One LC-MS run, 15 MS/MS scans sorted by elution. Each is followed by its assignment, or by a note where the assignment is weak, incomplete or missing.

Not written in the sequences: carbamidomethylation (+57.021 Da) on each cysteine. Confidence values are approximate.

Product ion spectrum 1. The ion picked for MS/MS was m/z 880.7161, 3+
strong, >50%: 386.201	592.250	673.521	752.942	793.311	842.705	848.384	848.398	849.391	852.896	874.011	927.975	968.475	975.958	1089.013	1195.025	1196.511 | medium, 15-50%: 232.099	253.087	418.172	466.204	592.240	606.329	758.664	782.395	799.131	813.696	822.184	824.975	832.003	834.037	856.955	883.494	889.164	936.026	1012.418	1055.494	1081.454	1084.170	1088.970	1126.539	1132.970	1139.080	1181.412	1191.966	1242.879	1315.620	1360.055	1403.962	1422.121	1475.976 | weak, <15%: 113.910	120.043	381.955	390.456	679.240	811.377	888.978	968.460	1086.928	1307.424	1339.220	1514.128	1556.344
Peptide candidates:
* DHNVGS[Phospho]PPKS[Phospho]PTHASPQHTQTEK, probability 80%
* DHNVGS[Phospho]PPKSPT[Phospho]HASPQHTQTEK, probability 10%
Precursor neutral mass: 2639.126 Da
Fragment assignments (first sequence): y(8) at 968.475, y(9) at 1055.494, y(10) at 1126.539, y(17)^2 at 975.958, y(20)^3 at 758.664, b(4) at 466.204, b(9) at 1012.418, b(14)^2 at 793.311, b(6)-H3PO4 at 592.250, b(10)-H3PO4 at 1081.454

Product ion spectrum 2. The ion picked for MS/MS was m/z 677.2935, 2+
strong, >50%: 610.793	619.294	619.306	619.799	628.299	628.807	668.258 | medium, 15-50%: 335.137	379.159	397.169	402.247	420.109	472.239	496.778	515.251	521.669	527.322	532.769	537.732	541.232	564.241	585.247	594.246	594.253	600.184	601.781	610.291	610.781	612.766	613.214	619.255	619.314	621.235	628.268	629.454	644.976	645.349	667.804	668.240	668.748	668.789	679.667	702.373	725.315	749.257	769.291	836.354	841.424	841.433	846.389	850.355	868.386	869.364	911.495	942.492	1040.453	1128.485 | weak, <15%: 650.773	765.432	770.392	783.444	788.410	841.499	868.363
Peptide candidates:
* EPSTAS[Phospho]GGGQLNR, probability 99%
Mods: phosphorylation on S6
Theoretical neutral mass: 1352.5722 Da
Precursor neutral mass: 1352.572 Da
Fragment assignments: y(3) at 402.247, y(8) at 868.363, y(10) at 1040.453, y(11)^2 at 564.241, y(12)^2 at 612.766, y(8)-H3PO4 at 770.392, y(8)-H2O at 850.355, y(9)-H3PO4 at 841.424, y(10)-H3PO4 at 942.492, y(11)-H3PO4^2 at 515.251, b(4)-H2O at 397.169, b(8)-H2O at 749.257, prec-H3PO4^2 at 628.299, prec-NH3^2 at 668.789

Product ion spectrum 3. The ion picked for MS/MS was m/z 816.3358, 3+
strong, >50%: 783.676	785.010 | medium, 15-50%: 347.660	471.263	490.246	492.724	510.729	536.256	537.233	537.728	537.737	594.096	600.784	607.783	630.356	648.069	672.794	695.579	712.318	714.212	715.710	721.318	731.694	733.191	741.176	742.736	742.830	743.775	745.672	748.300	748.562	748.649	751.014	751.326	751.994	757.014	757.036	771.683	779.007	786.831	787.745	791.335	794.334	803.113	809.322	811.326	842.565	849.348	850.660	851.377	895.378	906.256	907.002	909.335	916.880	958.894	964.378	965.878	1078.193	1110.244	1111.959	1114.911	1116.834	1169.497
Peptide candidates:
* RQRGS[Phospho]ETGSET[Phospho]HESDLAPSDK, probability 25%
* RQRGS[Phospho]ETGS[Phospho]ETHESDLAPSDK, probability 20%
* RQRGSETGS[Phospho]ET[Phospho]HESDLAPSDK, probability 10%
* RQRGSET[Phospho]GSET[Phospho]HESDLAPSDK, probability 5%
Precursor neutral mass: 2445.986 Da
Fragment assignments (first sequence): y(6) at 630.356, y(13)^2 at 748.300, b(6) at 794.334, b(7) at 895.378, b(12)^2 at 743.775, b(15)^2 at 909.335, b(16)^2 at 965.878, b(16)-H3PO4^2 at 916.880, prec-H3PO4^3 at 783.676

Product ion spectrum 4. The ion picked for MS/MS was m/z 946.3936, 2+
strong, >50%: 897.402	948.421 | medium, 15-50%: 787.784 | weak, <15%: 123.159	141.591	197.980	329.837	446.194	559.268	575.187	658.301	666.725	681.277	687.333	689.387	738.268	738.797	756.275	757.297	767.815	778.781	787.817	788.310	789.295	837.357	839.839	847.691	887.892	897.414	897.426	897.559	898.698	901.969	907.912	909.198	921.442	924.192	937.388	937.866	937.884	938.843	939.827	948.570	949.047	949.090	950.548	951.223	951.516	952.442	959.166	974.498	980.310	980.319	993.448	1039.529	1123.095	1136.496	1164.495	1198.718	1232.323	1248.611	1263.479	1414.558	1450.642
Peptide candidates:
* TEQSLAGPKGS[Phospho]PSES[Phospho]EK, probability 65%
* TEQSLAGPKGS[Phospho]PS[Phospho]ESEK, probability 25%
Precursor neutral mass: 1890.773 Da
Fragment assignments (first sequence): y(6) at 756.275, y(8) at 980.310, b(4) at 446.194, b(5) at 559.268, b(7) at 687.333, b(11) at 1136.496, y(6)-H3PO4 at 658.301, y(6)-H2O at 738.268, y(11)-H3PO4 at 1164.495, prec-H3PO4^2 at 897.402, prec-H2O^2 at 937.388, prec-NH3^2 at 937.884

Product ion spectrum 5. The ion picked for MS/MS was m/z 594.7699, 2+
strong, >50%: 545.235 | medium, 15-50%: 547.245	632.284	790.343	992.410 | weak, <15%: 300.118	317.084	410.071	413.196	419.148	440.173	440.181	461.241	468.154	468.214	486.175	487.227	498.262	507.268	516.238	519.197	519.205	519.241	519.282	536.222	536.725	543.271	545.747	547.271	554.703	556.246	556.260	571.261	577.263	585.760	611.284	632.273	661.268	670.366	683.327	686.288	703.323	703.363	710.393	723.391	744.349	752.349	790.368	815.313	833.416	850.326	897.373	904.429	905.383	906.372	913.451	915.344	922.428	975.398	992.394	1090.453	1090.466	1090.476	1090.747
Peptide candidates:
* VPSDSAITY[Phospho]R, probability 99%
Mods: phosphorylation on Y9
Theoretical neutral mass: 1187.5224 Da
Precursor neutral mass: 1187.525 Da
Fragment assignments: y(3) at 519.197, y(4) at 632.284, y(5) at 703.323, y(6) at 790.343, y(7) at 905.383, y(8) at 992.410, y(9)^2 at 545.235, y(5)-NH3 at 686.288, y(8)-NH3 at 975.398, y(9)-H2O^2 at 536.222, y(9)-NH3^2 at 536.725, b(5)-H2O at 468.214, prec-H2O^2 at 585.760, int(PSD) at 300.118

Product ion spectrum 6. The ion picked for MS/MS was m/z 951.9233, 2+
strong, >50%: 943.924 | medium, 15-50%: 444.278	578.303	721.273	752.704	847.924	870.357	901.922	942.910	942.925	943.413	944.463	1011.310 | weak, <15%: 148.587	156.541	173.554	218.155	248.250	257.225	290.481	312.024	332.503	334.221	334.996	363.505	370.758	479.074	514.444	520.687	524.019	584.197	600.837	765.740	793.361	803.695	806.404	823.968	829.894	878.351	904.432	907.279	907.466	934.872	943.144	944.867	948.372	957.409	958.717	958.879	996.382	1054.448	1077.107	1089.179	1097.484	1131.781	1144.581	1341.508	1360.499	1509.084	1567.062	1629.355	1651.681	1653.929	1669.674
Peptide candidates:
* HATNTVY[Phospho]ETTCTPISK, probability 75%
* HATNT[Phospho]VYETTCTPISK, probability 10%
Precursor neutral mass: 1901.832 Da
Fragment assignments (first sequence): y(4) at 444.278, y(7) at 806.404, y(8) at 907.466, b(8) at 996.382, b(14) at 1669.674, b(11)-NH3 at 1341.508, b(12)-H2O^2 at 721.273, b(14)-H2O at 1651.681, b(15)-NH3^2 at 870.357, prec-H2O^2 at 942.910, prec-NH3^2 at 943.413

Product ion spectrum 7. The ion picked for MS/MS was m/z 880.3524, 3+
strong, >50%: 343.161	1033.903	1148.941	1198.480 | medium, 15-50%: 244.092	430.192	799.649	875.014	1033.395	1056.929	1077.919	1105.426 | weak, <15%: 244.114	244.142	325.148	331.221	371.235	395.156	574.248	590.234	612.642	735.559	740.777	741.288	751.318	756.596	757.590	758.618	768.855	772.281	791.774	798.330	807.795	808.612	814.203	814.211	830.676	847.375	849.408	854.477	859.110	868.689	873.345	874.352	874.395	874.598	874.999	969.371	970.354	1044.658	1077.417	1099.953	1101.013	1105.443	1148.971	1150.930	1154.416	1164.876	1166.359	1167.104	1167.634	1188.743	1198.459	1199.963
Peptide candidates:
* DQVSGSGANNTEWDTGY[Phospho]DSDERR, probability 75%
* DQVSGSGANNTEWDTGYDS[Phospho]DERR, probability 10%
Precursor neutral mass: 2638.035 Da
Fragment assignments (first sequence): y(2) at 331.221, y(8) at 1077.417, y(15)^2 at 969.371, y(17)^2 at 1033.395, y(19)^2 at 1105.426, y(20)^2 at 1148.941, y(21)^2 at 1198.480, b(2) at 244.092, b(3) at 343.161, b(4) at 430.192, b(6) at 574.248, b(3)-H2O at 325.148, b(9)-H2O at 798.330, prec-H2O^3 at 874.352

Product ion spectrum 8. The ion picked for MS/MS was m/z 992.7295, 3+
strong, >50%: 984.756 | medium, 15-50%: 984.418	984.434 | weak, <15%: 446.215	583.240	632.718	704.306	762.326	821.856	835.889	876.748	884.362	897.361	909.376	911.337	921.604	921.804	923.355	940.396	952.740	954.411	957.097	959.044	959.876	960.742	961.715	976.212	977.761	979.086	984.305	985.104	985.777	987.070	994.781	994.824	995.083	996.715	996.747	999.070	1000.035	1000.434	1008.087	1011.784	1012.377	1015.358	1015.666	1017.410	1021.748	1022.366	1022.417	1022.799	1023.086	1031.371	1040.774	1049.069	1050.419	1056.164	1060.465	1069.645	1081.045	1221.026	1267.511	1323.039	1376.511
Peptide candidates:
* SHSDNDRPNCSWNTQY[Phospho]SSAYYTSR, probability 20%
* S[Phospho]HSDNDRPNCSWNTQYSSAYYTSR, probability 10%
* SHSDNDRPNCSWNTQYSSAY[Phospho]YTSR, probability 10%
* SHSDNDRPNCSWNTQYSSAYY[Phospho]TSR, probability 5%
Precursor neutral mass: 2975.167 Da
Fragment assignments (first sequence): y(14)^2 at 897.361, b(8) at 909.376, prec-NH3^3 at 987.070

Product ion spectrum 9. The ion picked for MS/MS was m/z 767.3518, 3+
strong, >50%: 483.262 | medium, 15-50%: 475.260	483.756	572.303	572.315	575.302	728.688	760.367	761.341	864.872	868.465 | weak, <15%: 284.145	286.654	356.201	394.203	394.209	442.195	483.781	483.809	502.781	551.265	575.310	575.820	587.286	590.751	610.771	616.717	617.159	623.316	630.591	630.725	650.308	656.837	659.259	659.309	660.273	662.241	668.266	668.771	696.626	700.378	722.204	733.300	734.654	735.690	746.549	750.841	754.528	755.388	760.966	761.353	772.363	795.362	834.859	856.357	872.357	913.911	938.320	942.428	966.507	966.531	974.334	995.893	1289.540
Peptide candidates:
* EHYPVSSPSS[Phospho]PSPPAQPGGVSR, probability 35%
* EHY[Phospho]PVSSPSSPSPPAQPGGVSR, probability 30%
* EHYPVSSPS[Phospho]SPSPPAQPGGVSR, probability 10%
* EHYPVSS[Phospho]PSSPSPPAQPGGVSR, probability 10%
Precursor neutral mass: 2299.034 Da
Fragment assignments (first sequence): y(5) at 475.260, y(6) at 572.315, y(7) at 700.378, y(9) at 868.465, y(10)^2 at 483.262, y(12)^2 at 575.302, y(15)^2 at 750.841, b(12)^2 at 668.266, b(16)^2 at 864.872, b(12)-H2O^2 at 659.259, b(16)-NH3^2 at 856.357, prec-H2O^3 at 761.341, int(PPAQ) at 394.209, b(12)^2 13C at 668.771

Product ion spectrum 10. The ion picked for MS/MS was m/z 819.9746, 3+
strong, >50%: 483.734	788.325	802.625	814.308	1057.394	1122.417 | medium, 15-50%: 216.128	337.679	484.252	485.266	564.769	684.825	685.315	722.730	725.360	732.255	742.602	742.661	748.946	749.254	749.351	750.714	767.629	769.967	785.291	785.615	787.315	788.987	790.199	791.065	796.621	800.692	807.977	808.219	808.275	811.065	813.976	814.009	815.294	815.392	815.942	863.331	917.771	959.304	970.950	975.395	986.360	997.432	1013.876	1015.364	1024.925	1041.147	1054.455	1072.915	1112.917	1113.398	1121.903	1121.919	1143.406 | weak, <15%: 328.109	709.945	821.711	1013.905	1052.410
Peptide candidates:
* SQESGY[Phospho]Y[Phospho]DRMDYEDDRLR, probability 85%
Mods: phosphorylation on Y6 and phosphorylation on Y7
Theoretical neutral mass: 2456.8982 Da
Precursor neutral mass: 2456.902 Da
Fragment assignments: y(5)^2 at 337.679, y(7)^2 at 483.734, y(10)^2 at 684.825, y(14)^2 at 1013.876, y(15)^2 at 1057.394, y(16)^2 at 1121.903, y(16)-H2O^2 at 1112.917, y(16)-NH3^2 at 1113.398, b(3)-NH3 at 328.109, prec-H3PO4^3 at 787.315, prec-H2O^3 at 813.976, prec-NH3^3 at 814.308

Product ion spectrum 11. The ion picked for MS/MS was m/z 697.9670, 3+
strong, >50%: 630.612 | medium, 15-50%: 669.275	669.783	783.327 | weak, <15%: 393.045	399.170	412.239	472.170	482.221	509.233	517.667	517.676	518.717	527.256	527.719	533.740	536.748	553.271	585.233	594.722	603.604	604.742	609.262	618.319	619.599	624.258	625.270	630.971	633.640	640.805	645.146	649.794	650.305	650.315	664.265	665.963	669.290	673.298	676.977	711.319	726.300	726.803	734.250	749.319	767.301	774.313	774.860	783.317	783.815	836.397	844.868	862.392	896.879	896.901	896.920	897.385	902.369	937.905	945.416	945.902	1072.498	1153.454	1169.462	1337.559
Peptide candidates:
* SDPNLNNPADEDHAY[Phospho]ALR, probability 90%
Mods: phosphorylation on Y15
Theoretical neutral mass: 2090.8695 Da
Precursor neutral mass: 2090.879 Da
Fragment assignments: y(5) at 673.298, y(8)^2 at 527.719, y(9) at 1169.462, y(9)^2 at 585.233, y(11) at 1337.559, y(11)^2 at 669.275, y(12)^2 at 726.300, y(13)^2 at 783.327, y(15)^2 at 896.879, y(16)^2 at 945.416, y(16)^3 at 630.612, b(5) at 527.256, y(8)-H2O^2 at 518.717, y(13)-H2O^2 at 774.313, b(5)-H2O at 509.233, b(6)-NH3 at 624.258, int(PNLNN) at 553.271, y(11)^2 13C at 669.783, y(12)^2 13C at 726.803

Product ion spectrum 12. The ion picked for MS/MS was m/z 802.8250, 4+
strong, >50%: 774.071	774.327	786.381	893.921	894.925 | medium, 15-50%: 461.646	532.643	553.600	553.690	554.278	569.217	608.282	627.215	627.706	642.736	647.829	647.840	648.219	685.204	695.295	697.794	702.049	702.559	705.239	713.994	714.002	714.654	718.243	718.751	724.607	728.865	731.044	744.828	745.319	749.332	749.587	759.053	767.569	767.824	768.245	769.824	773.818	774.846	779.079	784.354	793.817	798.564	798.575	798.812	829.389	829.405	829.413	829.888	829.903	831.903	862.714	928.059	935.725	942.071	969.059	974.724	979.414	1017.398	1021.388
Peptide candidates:
* GTEPS[Phospho]TDGETS[Phospho]EAESNYSVSEHHDTILR, probability 15%
* GTEPS[Phospho]TDGET[Phospho]SEAESNYSVSEHHDTILR, probability 10%
* GT[Phospho]EPSTDGETS[Phospho]EAESNYSVSEHHDTILR, probability 5%
* GTEPST[Phospho]DGETS[Phospho]EAESNYSVSEHHDTILR, probability 5%
Precursor neutral mass: 3207.271 Da
Fragment assignments (first sequence): y(9)^2 at 554.278, y(12)^2 at 728.865, y(14)^2 at 829.405, y(15)^2 at 893.921, y(25)^4 at 731.044, y(26)^3 at 1017.398, b(7) at 768.245, prec-NH3^4 at 798.564, prec-NH3^4 13C at 798.812, y(14)^2 13C at 829.903

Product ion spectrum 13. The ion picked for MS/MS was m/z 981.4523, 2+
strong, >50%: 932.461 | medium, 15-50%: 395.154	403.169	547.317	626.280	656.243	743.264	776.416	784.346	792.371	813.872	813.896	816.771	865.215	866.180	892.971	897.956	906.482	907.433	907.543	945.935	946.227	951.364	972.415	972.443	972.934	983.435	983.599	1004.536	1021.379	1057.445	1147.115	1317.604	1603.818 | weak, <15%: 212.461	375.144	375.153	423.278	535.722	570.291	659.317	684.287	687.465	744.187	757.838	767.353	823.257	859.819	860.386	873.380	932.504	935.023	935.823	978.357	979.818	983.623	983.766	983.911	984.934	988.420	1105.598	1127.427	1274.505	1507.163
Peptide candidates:
* APPAPLAASEVTNSNS[Phospho]AER, probability 55%
* APPAPLAASEVTNS[Phospho]NSAER, probability 25%
Precursor neutral mass: 1960.890 Da
Fragment assignments (first sequence): y(5) at 656.243, y(6) at 743.264, y(9) at 1057.445, y(18)^2 at 945.935, b(6) at 547.317, b(9) at 776.416, b(11) at 1004.536, b(12) at 1105.598, y(8)-H3PO4 at 860.386, y(13)-H3PO4 at 1317.604, y(13)-H3PO4^2 at 659.317, prec-H3PO4^2 at 932.461, prec-H2O^2 at 972.443, prec-NH3^2 at 972.934

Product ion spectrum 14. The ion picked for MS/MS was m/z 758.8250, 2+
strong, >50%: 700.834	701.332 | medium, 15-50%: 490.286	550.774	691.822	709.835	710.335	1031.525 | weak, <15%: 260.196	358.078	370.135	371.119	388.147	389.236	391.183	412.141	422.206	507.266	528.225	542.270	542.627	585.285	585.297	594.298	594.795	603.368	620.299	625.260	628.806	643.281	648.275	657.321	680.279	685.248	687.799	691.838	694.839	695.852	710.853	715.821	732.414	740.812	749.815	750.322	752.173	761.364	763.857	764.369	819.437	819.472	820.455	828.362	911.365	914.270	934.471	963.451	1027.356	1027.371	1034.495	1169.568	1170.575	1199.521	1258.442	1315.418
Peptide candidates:
* SGSSS[Phospho]PDSEITELK, probability 95%
Mods: phosphorylation on S5
Theoretical neutral mass: 1515.6342 Da
Precursor neutral mass: 1515.635 Da
Fragment assignments: y(2) at 260.196, y(3) at 389.236, y(4) at 490.286, y(5) at 603.368, y(6) at 732.414, y(7) at 819.437, y(8) at 934.471, y(9) at 1031.525, y(11)^2 at 643.281, b(9) at 914.270, b(10) at 1027.356, y(9)-H2O^2 at 507.266, y(10)-H3PO4^2 at 550.774, y(11)-H3PO4^2 at 594.298, b(5)-H3PO4 at 388.147, prec-H3PO4^2 at 709.835, prec-H2O^2 at 749.815, prec-NH3^2 at 750.322, y(11)-H3PO4^2 13C at 594.795, prec-H3PO4^2 13C at 710.335

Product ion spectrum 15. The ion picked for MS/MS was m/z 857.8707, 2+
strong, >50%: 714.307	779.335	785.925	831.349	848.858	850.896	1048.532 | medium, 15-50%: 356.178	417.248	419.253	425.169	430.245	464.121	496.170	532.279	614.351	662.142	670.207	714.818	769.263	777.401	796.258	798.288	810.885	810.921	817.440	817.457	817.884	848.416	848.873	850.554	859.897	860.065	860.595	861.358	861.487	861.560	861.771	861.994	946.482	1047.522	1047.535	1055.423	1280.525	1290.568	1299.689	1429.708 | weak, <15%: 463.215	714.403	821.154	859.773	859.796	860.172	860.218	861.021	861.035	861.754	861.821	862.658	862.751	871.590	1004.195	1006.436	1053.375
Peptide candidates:
* SAEHY[Phospho]TETALDEIR, probability 98%
Mods: phosphorylation on Y5
Theoretical neutral mass: 1713.7247 Da
Precursor neutral mass: 1713.727 Da
Fragment assignments: y(3) at 417.248, y(4) at 532.279, y(7) at 817.440, y(8) at 946.482, y(9) at 1047.535, y(10) at 1290.568, y(11)^2 at 714.307, b(6) at 769.263, prec-H2O^2 at 848.858

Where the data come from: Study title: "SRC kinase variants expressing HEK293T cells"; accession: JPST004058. Species: Homo sapiens. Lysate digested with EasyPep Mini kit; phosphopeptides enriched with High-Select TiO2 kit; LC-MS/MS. Experimental condition: strain: HEK293T; material: cell lysate; extract: TiO2 phosphopeptide enrichment. Protease used: trypsin.